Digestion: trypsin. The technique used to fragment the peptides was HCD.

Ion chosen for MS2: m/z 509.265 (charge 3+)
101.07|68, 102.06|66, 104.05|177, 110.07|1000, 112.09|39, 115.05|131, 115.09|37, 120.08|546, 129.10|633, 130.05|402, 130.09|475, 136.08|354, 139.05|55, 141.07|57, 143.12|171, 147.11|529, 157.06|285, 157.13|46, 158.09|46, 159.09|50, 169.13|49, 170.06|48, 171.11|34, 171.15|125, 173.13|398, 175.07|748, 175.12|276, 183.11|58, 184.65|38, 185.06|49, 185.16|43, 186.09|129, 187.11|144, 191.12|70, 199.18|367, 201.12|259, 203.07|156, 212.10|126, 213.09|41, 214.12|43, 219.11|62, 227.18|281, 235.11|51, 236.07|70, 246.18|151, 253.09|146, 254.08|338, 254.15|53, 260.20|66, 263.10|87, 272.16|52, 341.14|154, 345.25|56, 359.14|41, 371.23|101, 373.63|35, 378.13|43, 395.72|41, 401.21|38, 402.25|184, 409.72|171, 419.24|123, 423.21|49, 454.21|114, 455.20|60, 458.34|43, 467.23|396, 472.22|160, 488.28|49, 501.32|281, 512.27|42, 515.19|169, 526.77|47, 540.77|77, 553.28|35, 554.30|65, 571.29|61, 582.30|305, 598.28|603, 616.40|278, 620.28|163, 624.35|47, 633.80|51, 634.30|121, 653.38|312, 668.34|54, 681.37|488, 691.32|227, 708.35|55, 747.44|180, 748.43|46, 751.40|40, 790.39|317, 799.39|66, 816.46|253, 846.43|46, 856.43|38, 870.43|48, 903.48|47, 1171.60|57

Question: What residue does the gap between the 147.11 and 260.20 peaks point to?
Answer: The distance between the peaks is 113.09, which fits the residue mass of leucine or isoleucine (L/I), 113.08.

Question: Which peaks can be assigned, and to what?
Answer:
  110.07 immonium H
  112.09 immonium R-NH3
  120.08 b2-NH3++
  129.10 y1-H2O
  130.09 y1-NH3
  136.08 immonium Y
  147.11 y1
  260.20 y2
  378.13 int. DFD
  401.21 b6-NH3++
  409.72 b6++
  419.24 b3
  423.21 y7++
  467.23 b7++
  515.19 int. HDFD
  540.77 b8++
  582.30 b4
  598.28 b9++
  633.80 b10++
  653.38 a5
  681.37 b5
  708.35 y6

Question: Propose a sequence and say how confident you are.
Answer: RVYYVHDFDALK (firm, 99%)

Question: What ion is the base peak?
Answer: It is immonium H at m/z 110.07: the immonium ion of histidine.

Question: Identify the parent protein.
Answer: Collagen alpha-6(VI) chain (COL6A6, A6NMZ7, Homo sapiens), residues 589 to 600.

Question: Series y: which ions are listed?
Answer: y1, y2, y6 and y7.